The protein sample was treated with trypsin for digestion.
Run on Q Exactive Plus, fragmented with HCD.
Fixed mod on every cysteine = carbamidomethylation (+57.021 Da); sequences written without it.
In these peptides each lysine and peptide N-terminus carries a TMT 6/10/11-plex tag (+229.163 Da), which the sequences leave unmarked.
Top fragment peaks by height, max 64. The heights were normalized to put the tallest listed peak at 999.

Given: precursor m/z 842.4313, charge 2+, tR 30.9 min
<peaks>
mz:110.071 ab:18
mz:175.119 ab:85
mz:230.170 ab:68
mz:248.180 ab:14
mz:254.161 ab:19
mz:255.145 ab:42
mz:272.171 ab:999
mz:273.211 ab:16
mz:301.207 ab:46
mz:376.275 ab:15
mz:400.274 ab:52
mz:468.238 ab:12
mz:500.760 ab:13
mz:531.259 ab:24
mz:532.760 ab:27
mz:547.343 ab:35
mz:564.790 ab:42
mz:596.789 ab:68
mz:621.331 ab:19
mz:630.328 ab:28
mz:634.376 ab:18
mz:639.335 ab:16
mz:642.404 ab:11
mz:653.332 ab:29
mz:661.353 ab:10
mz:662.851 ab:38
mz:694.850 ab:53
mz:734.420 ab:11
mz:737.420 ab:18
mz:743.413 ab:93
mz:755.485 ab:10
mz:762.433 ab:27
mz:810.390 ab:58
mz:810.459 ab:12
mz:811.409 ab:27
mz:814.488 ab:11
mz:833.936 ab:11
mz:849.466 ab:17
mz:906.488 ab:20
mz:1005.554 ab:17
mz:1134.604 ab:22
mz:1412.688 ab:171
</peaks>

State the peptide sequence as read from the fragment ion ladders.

Precursor m/z = 842.4313, charge = 2+, neutral mass = 1682.848 Da.

Take a proton (1.007) as the start and read the b series from the N-terminus:
b1 301.207: +300.200 = A with the terminal +229.16
b2 400.274: +99.067 = V
b3 547.343: +147.069 = F
b4 634.376: +87.033 = S
b5 762.433: +128.057 = Q
b6 849.466: +87.033 = S
b7 906.488: +57.022 = G
b8 1005.554: +99.066 = V
b9 1134.604: +129.050 = E
b11 1412.688: +278.084 = tentatively D + Y, or M + M(+15.99), order unknown
Interval from the last b ion to the full peptide (MH+ less H2O): 253.16 = tentatively P + R, order unknown

Together the steps give AVFSQSGVE(278.084 Da)(253.16 Da), with each open stretch written as its mass.

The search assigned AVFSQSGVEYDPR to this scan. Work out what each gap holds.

278.084 = YD (calculated 278.090)
253.16 = PR (calculated 253.154)
Calculated mass 1682.847 Da; observed 1682.848 Da.

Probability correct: 0.99
Interpreted peaks:
* 175.119 = y1
* 272.171 = y2
* 301.207 = b1
* 400.274 = b2
* 547.343 = b3
* 634.376 = b4
* 762.433 = b5
* 849.466 = b6
* 906.488 = b7
* 1005.554 = b8
* 1134.604 = b9
* 1412.688 = b11
* 254.161 = y2-H2O
* 255.145 = y2-NH3
* 273.211 = a1
* 230.170 = tag ion